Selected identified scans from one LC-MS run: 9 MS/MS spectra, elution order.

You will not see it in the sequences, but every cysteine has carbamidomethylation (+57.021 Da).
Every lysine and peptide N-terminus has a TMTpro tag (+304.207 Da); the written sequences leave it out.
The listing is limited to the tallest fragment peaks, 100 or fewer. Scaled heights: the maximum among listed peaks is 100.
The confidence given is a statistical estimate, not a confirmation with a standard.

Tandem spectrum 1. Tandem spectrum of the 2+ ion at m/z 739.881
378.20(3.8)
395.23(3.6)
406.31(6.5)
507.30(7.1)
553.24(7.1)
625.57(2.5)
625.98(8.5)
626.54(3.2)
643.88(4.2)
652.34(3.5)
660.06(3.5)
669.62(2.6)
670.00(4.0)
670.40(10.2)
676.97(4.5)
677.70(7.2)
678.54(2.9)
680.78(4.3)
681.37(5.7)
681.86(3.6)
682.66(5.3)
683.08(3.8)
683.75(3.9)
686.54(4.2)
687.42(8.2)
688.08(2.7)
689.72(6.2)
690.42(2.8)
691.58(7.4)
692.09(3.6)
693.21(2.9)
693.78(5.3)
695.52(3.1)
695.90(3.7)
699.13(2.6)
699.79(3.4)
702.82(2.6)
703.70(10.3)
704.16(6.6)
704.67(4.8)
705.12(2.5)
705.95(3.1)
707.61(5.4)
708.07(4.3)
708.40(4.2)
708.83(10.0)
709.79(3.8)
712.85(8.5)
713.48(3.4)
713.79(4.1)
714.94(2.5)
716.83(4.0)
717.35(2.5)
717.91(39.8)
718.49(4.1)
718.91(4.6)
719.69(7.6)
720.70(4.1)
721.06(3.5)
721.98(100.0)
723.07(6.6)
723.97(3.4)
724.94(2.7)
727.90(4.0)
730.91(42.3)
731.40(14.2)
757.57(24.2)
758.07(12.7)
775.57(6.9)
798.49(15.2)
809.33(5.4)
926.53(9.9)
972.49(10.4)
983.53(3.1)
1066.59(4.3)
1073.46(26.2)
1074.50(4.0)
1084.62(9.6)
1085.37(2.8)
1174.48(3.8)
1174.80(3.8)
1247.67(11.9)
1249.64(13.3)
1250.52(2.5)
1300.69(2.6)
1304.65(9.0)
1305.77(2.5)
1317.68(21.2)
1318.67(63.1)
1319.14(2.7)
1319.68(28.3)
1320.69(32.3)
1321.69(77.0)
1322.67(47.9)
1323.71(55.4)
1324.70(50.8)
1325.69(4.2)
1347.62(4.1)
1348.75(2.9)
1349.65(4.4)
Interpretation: TTYQQGTYGR
Est. probability: 90%
Chemical formula: C58[13C]7H100N16[15N]2O21 | Calculated mass: 1477.7486 Da
Fragment ions: 395.23 is y3+, 406.31 is b1+, 507.30 is b2+, 553.24 is y5+, 652.34 is b3-H2O+, 670.40 is b3+, 681.37 is y6+, 730.91 is parent-H2O++, 798.49 is b4+, 809.33 is y7+, 926.53 is b5+, 972.49 is y8+, 983.53 is b6+, 1066.59 is b7-H2O+, 1073.46 is y9+, 1074.50 is y9+ isotope, 1084.62 is b7+, 1247.67 is b8+, 1304.65 is b9+, 1305.77 is b9+ isotope

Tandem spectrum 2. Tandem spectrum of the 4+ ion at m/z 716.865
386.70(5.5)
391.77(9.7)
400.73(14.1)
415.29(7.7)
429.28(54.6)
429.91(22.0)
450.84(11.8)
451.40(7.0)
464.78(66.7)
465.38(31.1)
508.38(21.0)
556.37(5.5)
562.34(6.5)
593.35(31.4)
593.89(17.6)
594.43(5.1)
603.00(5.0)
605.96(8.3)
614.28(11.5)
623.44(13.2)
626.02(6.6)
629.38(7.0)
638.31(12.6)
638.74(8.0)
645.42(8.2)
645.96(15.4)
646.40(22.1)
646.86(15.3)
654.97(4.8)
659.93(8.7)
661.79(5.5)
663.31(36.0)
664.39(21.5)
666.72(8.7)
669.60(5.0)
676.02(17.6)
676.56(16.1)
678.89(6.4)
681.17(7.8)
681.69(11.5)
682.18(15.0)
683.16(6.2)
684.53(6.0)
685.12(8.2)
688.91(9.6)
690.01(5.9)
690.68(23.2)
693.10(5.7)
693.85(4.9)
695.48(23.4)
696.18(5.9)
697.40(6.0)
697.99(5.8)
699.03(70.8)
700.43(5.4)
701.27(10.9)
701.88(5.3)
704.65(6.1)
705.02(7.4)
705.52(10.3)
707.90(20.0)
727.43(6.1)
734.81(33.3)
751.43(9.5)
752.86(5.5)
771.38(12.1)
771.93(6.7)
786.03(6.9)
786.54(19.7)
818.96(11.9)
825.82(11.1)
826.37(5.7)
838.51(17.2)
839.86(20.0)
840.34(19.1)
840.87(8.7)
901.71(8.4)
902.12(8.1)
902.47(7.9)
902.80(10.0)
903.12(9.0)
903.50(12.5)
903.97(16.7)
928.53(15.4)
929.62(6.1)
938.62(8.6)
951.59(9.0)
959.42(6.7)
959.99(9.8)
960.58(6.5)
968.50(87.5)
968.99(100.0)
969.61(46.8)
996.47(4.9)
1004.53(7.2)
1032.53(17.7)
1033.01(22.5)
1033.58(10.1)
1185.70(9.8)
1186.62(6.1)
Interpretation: WATHGAPSDENAHPHLSQDGK as its M+1 isotope
Est. probability: 99%
Chemical formula: C112[13C]14H189N33[15N]4O39 | Calculated mass: 2862.4294 Da | Source protein: Glutamine--fructose-6-phosphate aminotransferase [isomerizing] (glmS, A0A291Q8U9) | Protein positions: 75-95
Fragment ions: 400.73 is b4++, 429.28 is b5++, 451.40 is y1+, 464.78 is b6++, 508.38 is y2+, 562.34 is b2+, 593.35 is y8++, 623.44 is y3+, 645.42 is b3-H2O+, 663.31 is b3+, 678.89 is b10++, 697.40 is y10++, 734.81 is y18+++, 751.43 is y4+, 771.38 is b12++, 818.96 is y12++, 838.51 is y5+, 839.86 is b13++, 928.53 is b6+, 929.62 is b6+ isotope, 951.59 is y6+, 968.50 is y15++, 1032.53 is y17++, 1185.70 is y8+, 1186.62 is y8+ isotope

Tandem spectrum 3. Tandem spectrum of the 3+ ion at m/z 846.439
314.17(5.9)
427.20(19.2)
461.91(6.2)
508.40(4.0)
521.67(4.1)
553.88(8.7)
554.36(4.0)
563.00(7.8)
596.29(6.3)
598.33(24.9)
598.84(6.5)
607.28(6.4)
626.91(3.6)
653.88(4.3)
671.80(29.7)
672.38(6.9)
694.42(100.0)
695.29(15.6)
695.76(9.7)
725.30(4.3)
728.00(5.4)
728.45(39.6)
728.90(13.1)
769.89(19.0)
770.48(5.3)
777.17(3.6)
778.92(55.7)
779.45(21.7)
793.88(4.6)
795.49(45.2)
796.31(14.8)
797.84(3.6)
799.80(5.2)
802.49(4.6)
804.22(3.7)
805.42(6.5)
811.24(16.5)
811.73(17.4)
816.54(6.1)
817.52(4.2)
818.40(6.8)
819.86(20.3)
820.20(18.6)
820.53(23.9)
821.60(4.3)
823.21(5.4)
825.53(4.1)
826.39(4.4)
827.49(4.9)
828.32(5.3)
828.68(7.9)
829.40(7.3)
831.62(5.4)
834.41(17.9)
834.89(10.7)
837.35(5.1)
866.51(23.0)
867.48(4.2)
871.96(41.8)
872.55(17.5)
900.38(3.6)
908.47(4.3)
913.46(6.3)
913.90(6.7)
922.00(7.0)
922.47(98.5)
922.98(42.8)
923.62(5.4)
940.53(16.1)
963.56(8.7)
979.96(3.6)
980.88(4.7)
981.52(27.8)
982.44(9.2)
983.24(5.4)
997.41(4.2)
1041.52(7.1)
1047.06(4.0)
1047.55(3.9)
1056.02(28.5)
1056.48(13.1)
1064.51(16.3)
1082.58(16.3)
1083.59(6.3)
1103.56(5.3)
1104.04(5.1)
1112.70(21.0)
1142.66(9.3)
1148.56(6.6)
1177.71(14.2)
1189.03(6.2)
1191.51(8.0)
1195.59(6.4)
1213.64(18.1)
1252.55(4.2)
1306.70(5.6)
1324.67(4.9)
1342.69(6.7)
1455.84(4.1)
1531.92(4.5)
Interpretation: GYATGSVTTAELTDATPAVLASH
Est. probability: 99%
Chemical formula: C104[13C]7H178N26[15N]2O39 | Calculated mass: 2536.2982 Da | Source protein: Alkaline phosphatase (KY5_4199c, A0A291QCJ4) | Protein positions: 148-170
Fragment ions: 314.17 is y3+, 427.20 is y4+, 596.29 is b3+, 598.33 is y12++, 671.80 is b11++, 694.42 is y7+, 695.29 is y7+ isotope, 728.45 is b12++, 769.89 is b13-H2O++, 778.92 is b13++, 795.49 is y8+, 796.31 is y8+ isotope, 827.49 is b14-H2O++, 866.51 is y9+, 867.48 is y9+ isotope, 871.96 is b15++, 922.47 is b16++ or b7-H2O+, 940.53 is b7+, 963.56 is y10-H2O+, 981.52 is y10+, 982.44 is y10+ isotope, 1041.52 is b8+, 1056.02 is b19++, 1064.51 is y11-H2O+, 1082.58 is y11+, 1083.59 is y11+ isotope, 1112.70 is b20++, 1142.66 is b9+, 1213.64 is b10+, 1306.70 is y13-H2O+, 1342.69 is b11+, 1455.84 is b12+

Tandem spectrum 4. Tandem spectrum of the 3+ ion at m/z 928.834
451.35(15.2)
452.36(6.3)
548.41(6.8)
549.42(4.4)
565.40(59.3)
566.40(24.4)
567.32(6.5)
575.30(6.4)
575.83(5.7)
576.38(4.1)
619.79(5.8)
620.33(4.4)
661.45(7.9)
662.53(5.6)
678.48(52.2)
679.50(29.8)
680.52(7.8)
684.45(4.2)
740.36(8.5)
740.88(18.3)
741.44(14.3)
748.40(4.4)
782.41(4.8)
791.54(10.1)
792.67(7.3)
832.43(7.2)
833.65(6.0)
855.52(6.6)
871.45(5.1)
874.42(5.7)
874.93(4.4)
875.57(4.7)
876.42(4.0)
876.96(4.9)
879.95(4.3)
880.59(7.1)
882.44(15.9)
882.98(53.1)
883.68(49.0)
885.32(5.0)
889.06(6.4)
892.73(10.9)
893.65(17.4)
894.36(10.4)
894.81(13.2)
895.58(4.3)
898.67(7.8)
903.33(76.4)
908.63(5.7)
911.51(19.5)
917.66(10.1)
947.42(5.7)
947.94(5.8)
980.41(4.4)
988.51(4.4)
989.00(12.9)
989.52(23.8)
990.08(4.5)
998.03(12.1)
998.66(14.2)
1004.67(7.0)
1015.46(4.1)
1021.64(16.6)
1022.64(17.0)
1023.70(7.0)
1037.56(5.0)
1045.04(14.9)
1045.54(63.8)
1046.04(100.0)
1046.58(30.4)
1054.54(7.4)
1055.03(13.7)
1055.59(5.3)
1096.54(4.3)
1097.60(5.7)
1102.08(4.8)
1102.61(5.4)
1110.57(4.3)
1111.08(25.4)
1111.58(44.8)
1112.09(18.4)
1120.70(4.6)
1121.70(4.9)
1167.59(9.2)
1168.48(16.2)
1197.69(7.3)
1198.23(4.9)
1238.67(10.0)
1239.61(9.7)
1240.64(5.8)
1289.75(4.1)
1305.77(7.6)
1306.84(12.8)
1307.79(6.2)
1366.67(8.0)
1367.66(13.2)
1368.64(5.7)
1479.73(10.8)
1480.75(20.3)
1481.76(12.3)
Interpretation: STEGSNDTAAQIGQVETLINK
Est. probability: 99%
Chemical formula: C105[13C]14H200N28[15N]4O43 | Calculated mass: 2783.4798 Da | Source protein: Ribose ABC transporter, periplasmic ribose-binding protein RbsB (KY5_6928, A0A291QKB2) | Protein positions: 87-107
Fragment ions: 451.35 is y1+, 452.36 is y1+ isotope, 548.41 is y2-NH3+, 565.40 is y2+, 566.40 is y2+ isotope, 619.79 is b10++, 678.48 is y3+, 679.50 is y3+ isotope, 740.36 is b12++, 748.40 is b5-H2O+, 791.54 is y4+, 880.59 is b6+, 882.44 is b15++, 892.73 is y5+, 1004.67 is y6-NH3+, 1021.64 is y6+, 1096.54 is b8+, 1110.57 is b19++, 1120.70 is y7+, 1167.59 is b9+, 1238.67 is b10+, 1239.61 is b10+ isotope, 1305.77 is y9+, 1366.67 is b11+, 1479.73 is b12+

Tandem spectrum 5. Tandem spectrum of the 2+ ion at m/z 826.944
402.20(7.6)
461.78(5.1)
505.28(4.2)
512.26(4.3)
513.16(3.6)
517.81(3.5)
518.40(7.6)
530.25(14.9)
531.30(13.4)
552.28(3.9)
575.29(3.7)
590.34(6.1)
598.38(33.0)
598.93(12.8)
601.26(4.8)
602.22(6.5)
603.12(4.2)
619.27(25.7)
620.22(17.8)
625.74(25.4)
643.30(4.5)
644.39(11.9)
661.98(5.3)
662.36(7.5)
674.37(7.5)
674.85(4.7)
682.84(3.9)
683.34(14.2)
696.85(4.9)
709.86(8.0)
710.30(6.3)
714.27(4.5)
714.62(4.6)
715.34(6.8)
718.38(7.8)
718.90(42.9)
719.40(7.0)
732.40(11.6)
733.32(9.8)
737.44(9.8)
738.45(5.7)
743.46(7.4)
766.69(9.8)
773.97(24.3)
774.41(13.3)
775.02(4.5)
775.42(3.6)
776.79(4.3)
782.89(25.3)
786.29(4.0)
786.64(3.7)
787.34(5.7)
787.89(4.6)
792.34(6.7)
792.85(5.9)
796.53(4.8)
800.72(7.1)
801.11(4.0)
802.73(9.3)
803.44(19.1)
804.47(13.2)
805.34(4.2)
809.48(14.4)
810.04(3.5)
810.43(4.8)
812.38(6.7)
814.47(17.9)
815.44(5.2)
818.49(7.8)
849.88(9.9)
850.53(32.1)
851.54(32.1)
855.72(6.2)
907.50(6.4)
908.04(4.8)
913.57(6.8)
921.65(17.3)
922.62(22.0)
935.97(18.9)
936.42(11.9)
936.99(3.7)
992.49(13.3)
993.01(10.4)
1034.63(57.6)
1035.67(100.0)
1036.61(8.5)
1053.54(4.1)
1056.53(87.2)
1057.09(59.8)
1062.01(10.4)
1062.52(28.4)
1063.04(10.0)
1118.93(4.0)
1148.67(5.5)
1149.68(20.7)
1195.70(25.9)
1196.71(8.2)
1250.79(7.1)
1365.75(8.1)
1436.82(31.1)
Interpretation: GVEFIAINTDAQA
Est. probability: 90%
Chemical formula: C67[13C]7H118N16[15N]2O24 | Calculated mass: 1651.8742 Da | Source protein: Cell division protein FtsZ (ftsZ, A0A291Q5K3) | Protein positions: 34-46
Fragment ions: 505.28 is y5+, 590.34 is b3+, 601.26 is y6-H2O+, 602.22 is y6-NH3+, 619.27 is y6+, 714.27 is y7-H2O+, 715.34 is y7-NH3+, 732.40 is y7+, 737.44 is b4+, 738.45 is b4+ isotope, 803.44 is y8+, 850.53 is b5+, 921.65 is b6+, 1034.63 is b7+, 1148.67 is b8+

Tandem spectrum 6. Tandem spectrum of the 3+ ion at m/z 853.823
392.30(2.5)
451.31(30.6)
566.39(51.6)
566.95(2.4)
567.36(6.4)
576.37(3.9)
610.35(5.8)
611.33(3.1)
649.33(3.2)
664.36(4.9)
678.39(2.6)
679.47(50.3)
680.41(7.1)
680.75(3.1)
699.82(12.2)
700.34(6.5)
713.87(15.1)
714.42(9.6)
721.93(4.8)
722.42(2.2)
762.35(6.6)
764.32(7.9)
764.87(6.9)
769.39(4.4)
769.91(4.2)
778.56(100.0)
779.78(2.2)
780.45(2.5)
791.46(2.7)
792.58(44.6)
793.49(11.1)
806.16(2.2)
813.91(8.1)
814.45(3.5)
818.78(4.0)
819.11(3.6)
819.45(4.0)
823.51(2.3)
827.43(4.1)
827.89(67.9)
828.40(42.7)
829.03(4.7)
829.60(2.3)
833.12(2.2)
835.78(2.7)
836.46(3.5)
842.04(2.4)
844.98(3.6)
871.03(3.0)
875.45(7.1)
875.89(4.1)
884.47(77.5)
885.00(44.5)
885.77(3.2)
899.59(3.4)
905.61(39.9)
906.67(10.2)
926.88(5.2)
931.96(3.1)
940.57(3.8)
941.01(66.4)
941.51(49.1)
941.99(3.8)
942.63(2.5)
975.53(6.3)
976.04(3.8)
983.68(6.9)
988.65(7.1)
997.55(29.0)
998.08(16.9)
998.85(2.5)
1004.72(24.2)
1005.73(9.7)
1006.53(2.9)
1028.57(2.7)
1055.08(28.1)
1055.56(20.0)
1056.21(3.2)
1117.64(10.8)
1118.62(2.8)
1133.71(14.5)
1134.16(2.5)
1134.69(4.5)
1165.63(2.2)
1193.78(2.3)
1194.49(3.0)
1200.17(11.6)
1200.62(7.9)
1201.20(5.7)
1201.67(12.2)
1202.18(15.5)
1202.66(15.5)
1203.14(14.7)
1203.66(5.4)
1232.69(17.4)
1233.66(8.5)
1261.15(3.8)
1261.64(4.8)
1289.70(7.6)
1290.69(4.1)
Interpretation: SIAGELLEN(+0.98)GHEVLLIDK
Est. probability: 99%
Chemical formula: C102[13C]14H193N23[15N]4O36 | Calculated mass: 2558.4453 Da
Fragment ions: 392.30 is b1+, 451.31 is y1+, 566.39 is y2+, 576.37 is b3+, 679.47 is y3+, 680.41 is y3+ isotope, 713.87 is b11++, 721.93 is y10++, 778.56 is b12++, 792.58 is y4+, 793.49 is y4+ isotope, 827.89 is b13++, 884.47 is b14++, 899.59 is y13++, 905.61 is y5+, 906.67 is y5+ isotope, 941.01 is b15++, 988.65 is b7+, 997.55 is b16++, 1004.72 is y6+, 1005.73 is y6+ isotope, 1055.08 is b17++, 1117.64 is b8+, 1118.62 is b8+ isotope, 1133.71 is y7+, 1232.69 is b9+, 1233.66 is b9+ isotope, 1289.70 is b10+, 1290.69 is b10+ isotope

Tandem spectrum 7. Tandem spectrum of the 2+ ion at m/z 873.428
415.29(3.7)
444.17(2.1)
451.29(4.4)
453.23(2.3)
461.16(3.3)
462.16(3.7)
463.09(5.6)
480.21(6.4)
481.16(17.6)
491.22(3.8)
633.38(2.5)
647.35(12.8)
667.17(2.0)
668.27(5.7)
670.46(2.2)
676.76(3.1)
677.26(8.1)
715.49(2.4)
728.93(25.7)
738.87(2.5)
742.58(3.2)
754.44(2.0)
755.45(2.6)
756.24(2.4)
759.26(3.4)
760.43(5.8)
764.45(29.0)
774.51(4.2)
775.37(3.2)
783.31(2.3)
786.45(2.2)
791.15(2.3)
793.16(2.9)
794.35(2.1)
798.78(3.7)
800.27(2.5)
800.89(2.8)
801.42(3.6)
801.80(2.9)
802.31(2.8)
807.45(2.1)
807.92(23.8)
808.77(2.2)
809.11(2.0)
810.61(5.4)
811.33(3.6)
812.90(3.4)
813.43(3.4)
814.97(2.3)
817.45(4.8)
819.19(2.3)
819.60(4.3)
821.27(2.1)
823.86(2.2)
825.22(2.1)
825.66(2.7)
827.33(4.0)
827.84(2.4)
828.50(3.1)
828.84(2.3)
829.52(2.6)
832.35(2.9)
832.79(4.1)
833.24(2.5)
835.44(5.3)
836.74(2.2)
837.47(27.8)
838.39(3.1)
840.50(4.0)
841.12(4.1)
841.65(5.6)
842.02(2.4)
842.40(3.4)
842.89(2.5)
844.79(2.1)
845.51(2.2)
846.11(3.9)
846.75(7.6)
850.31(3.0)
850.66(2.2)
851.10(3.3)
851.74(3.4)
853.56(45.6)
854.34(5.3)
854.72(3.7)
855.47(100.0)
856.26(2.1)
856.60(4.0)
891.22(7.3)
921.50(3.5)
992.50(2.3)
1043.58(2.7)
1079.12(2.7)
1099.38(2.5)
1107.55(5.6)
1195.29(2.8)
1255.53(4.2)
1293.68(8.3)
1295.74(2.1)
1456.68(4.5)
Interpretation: GEPWFADWYASL
Est. probability: 90%
Chemical formula: C79[13C]7H113N15[15N]2O22 | Calculated mass: 1744.8422 Da | Source protein: D-alanyl-D-alanine carboxypeptidase (KY5_3125c, A0A291Q9J2) | Protein positions: 407-418
Fragment ions: 453.23 is y4+, 491.22 is b2+, 754.44 is y6+, 774.51 is b4+, 807.45 is y7-H2O+, 921.50 is b5+, 992.50 is b6+, 1107.55 is b7+, 1255.53 is y10+, 1293.68 is b8+, 1456.68 is b9+

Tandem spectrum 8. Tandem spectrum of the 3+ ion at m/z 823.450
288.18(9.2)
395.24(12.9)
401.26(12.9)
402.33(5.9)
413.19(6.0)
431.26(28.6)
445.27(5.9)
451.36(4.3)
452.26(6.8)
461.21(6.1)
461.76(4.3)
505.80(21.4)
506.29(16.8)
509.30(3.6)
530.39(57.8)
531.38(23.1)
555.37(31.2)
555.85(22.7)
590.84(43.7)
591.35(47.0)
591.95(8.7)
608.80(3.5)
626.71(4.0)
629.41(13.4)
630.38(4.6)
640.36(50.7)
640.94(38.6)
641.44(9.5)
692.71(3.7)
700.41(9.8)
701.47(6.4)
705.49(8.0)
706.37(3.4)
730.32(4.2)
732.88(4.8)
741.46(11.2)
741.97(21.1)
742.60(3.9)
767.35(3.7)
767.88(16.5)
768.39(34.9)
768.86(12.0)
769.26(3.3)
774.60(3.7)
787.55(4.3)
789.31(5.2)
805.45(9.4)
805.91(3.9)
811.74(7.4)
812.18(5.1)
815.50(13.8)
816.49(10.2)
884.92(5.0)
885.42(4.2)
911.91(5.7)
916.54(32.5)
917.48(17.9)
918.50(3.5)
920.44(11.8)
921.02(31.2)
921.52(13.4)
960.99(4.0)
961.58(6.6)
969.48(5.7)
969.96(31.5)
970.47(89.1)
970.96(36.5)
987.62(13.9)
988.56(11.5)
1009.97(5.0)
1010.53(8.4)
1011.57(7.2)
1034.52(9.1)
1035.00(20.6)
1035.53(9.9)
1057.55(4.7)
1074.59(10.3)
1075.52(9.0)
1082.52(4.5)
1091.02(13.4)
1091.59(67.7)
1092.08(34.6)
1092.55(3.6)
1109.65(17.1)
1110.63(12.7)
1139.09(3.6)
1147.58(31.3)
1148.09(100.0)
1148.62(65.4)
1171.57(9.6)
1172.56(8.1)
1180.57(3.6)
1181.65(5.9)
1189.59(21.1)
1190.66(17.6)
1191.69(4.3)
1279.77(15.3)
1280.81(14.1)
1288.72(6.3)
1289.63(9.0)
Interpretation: FGPVSFAVAVDSATDAVELLR
Est. probability: 99%
Chemical formula: C106[13C]7H179N25[15N]2O34 | Calculated mass: 2467.3283 Da | Source protein: Aldehyde dehydrogenase, PaaZ (KY5_4116c, A0A291QCD0) | Protein positions: 457-477
Fragment ions: 288.18 is y2+, 401.26 is y3+, 452.26 is b1+, 509.30 is b2+, 530.39 is y4+, 531.38 is y4+ isotope, 629.41 is y5+, 630.38 is y5+ isotope, 640.36 is b10++, 700.41 is y6+, 705.49 is b4+, 706.37 is b4+ isotope, 741.46 is b12++, 815.50 is y7+, 916.54 is y8+, 917.48 is y8+ isotope, 920.44 is b16++, 921.52 is b6-H2O+, 969.48 is y9-H2O+, 970.47 is b17++, 987.62 is y9+, 1010.53 is b7+, 1035.00 is b18++, 1074.59 is y10+, 1091.02 is b19++, 1109.65 is b8+, 1110.63 is b8+ isotope, 1148.09 is b20++, 1180.57 is b9+, 1189.59 is y11+, 1190.66 is y11+ isotope, 1279.77 is b10+, 1280.81 is b10+ isotope, 1288.72 is y12+

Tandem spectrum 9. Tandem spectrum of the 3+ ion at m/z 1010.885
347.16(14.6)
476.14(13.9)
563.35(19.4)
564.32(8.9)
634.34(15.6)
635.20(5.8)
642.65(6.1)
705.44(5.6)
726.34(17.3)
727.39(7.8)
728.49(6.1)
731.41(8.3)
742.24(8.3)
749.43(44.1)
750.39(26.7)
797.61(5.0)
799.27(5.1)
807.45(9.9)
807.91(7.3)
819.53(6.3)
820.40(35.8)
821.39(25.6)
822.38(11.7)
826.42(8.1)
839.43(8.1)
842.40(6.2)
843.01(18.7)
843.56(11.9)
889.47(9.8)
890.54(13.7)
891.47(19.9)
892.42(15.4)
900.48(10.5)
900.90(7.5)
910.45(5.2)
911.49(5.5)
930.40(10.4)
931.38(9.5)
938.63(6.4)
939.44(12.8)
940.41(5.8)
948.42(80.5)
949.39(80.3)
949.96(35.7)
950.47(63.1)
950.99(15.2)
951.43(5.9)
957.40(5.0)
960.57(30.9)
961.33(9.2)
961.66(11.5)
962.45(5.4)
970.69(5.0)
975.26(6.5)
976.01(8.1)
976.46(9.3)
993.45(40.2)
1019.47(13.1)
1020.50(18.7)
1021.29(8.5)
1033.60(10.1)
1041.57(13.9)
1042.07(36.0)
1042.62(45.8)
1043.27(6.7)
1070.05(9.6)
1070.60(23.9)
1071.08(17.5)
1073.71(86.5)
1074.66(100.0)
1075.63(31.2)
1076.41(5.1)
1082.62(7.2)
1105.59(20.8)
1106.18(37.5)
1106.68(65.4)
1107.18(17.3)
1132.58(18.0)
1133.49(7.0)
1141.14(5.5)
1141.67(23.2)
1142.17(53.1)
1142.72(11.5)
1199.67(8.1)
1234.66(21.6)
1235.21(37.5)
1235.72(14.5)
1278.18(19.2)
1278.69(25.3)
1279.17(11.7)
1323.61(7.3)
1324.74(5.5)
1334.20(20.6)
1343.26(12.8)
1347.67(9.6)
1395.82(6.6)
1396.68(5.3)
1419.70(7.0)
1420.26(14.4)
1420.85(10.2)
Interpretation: TIADLAALPLSELADVLAGAADASETAR as its M+1 isotope
Est. probability: 99%
Chemical formula: C125[13C]7H222N32[15N]2O46 | Calculated mass: 3028.6253 Da | Source protein: UvrABC system protein A (KY5_7435c, A0A291QLV9) | Protein positions: 294-321
Fragment ions: 347.16 is y3+, 476.14 is y4+, 563.35 is y5+, 564.32 is y5+ isotope, 634.34 is y6+, 635.20 is y6+ isotope, 705.44 is b4+, 749.43 is y7+, 750.39 is y7+ isotope, 820.40 is y8+, 889.47 is b6+, 891.47 is y9+, 900.48 is b15++, 930.40 is y10-H2O+ or y19++, 948.42 is y10+, 949.96 is b16++, 960.57 is b7+, 1019.47 is y11+, 1042.07 is b18++, 1070.05 is b19++, 1071.08 is y22++, 1073.71 is b8+, 1105.59 is b20++, 1106.68 is y23++, 1132.58 is y12+, 1133.49 is y12+ isotope, 1141.14 is b21++, 1234.66 is b23++, 1278.18 is b24++

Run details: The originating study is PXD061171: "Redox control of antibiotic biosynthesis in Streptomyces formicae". Sample species: Streptomyces formicae. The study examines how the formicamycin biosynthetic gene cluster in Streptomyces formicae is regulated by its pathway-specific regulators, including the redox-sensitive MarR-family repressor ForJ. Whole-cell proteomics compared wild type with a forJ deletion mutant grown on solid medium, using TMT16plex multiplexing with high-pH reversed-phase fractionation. Sample conditions: material: whole-cell biomass; medium: SFM agar; time: 5 days growth. Protease for the digest: trypsin. Acquired on Orbitrap Eclipse with CID. Fragment m/z values are accurate only to about 0.5.